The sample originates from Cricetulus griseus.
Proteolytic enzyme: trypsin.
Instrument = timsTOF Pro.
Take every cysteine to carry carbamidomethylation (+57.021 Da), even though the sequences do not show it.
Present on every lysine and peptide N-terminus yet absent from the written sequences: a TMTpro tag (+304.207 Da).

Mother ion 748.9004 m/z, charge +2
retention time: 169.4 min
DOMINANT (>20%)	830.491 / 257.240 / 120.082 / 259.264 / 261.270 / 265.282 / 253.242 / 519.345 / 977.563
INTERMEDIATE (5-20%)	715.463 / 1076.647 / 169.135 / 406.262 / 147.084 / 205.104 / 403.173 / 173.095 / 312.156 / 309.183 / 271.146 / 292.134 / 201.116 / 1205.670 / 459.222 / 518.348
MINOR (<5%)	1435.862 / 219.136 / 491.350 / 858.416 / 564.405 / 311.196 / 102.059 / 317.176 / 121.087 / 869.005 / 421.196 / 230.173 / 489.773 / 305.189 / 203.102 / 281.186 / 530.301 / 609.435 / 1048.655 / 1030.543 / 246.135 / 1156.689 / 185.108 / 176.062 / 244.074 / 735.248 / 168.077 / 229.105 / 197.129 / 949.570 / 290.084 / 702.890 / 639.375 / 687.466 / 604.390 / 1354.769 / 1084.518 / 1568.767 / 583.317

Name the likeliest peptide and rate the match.
#1 TLPVDFVECL [0.99]

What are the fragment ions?
292.134 y2, 406.262 b1, 519.345 b2, 715.463 b4, 830.491 b5, 977.563 b6, 1205.670 b8, 491.350 a2, 949.570 a6, 312.156 PVD internal, 459.222 PVDF internal, 120.082 imm(F), 121.087 imm(F) isotope

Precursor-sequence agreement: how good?
From the calculated m/z, 748.9031, an error of -3.6 ppm follows.

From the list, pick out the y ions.
y2.

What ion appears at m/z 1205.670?
You are looking at b8 at m/z 1205.670, which corresponds to the first 8 residues (TLPVDFVE), charge 1+.

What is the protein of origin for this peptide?
Formin-like 2 (Fmnl2, A0A8C2N4J5), residues 725 to 734 (other genes whose proteins hold it: 3).